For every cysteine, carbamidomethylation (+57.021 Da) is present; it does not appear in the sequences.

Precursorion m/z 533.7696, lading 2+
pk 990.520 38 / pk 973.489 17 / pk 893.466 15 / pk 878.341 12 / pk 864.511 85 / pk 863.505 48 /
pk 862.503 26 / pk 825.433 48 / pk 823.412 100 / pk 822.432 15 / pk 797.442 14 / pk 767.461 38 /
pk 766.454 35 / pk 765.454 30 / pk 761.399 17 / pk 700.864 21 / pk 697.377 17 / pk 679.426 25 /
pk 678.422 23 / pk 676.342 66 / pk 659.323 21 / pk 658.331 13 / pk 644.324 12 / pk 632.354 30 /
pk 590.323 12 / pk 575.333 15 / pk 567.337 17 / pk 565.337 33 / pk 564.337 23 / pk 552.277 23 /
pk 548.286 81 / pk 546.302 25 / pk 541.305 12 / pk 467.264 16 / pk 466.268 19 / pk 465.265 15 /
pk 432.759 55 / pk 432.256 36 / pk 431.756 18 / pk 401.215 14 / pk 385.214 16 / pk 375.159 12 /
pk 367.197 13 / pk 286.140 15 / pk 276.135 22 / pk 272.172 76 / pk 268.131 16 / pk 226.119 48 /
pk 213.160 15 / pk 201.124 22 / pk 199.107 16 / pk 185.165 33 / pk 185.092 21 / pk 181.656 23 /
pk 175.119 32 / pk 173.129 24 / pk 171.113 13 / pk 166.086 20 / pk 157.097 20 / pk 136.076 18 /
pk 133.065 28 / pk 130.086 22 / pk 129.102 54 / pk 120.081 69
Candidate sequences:
* GSVFQFEPR | 99%
Calculated monoisotopic mass: 1065.5243 Da | Bonds covered: 6 of 8 | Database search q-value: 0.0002 | Species: Mycobacterium tuberculosis | Precursor neutral mass: 1065.525 Da
Peak annotations:
| m/z | ion |
|---|---|
| 175.12 | y1 |
| 272.17 | y2 |
| 401.22 | y3 |
| 548.29 | y4 |
| 676.34 | y5 |
| 823.41 | y6 |
| 658.33 | y5-H2O |
| 226.12 | b3-H2O |
| 120.08 | Imm-F |

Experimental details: The sample analysed here came from Mycobacterium tuberculosis H37Rv. Proteolysis was carried out with trypsin. Data acquired on Orbitrap Eclipse.